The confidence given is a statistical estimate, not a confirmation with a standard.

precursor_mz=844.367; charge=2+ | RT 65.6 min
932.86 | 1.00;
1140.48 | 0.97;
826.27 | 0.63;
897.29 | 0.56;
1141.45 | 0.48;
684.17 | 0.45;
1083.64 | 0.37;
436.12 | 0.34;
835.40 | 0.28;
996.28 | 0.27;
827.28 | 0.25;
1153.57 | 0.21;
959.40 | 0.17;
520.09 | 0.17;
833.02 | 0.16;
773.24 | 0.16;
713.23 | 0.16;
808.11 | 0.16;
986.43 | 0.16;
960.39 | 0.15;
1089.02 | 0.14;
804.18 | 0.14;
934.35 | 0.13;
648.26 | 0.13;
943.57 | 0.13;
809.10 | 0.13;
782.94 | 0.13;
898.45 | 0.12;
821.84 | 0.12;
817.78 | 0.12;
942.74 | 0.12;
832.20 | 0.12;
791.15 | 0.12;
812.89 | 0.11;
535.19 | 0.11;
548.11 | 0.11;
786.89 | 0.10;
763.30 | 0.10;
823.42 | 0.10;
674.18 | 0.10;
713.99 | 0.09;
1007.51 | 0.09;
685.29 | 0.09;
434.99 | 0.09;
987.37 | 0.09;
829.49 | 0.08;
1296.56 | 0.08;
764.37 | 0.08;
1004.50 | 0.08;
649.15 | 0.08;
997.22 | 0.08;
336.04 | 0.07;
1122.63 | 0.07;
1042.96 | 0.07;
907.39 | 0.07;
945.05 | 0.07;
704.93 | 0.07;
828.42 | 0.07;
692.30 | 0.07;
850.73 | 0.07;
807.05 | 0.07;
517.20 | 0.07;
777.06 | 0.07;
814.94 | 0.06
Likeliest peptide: LC[Methylthio]EGVGSVNVC[Methylthio]VSSSR - 0.99
Modified residues: methylthio (MMTS) blocking on C2 and methylthio (MMTS) blocking on C11
Intensity explained: 48%
Bond coverage: 9 of 15
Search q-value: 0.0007
Residues the ladder does not order: L1-C2, G4-V5, N9-V10, S13-R16
What each peak is:
436.12  y4
517.20  y5-H2O
520.09  a5
535.19  y5
548.11  b5
674.18  b7-H2O
684.17  y6
685.29  y6 M+1
692.30  b7
713.23  y14²⁺
773.24  b8-H2O
791.15  b8
835.40  precursor-H2O²⁺
897.29  y8
898.45  y8 M+1
986.43  b10-H2O
996.28  y9
997.22  y9 M+1
1004.50  b10
1083.64  y10
1140.48  y11
1141.45  y11 M+1
1296.56  y13

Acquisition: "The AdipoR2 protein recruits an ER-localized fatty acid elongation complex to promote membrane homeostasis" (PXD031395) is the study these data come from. Organisms in this study: Caenorhabditis elegans and Homo sapiens. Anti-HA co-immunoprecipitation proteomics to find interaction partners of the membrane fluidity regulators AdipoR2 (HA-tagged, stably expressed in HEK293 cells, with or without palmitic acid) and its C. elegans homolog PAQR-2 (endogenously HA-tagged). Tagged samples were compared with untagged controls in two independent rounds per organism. Recorded for this sample: material: whole worms; genotype: HA::PAQR-2 (endogenous tag); extract: anti-HA immunoprecipitate; method: Orbitrap Fusion, CID ion trap. Enzyme: trypsin. Fragmentation method: CID. Fragment tolerance: 0.5 m/z.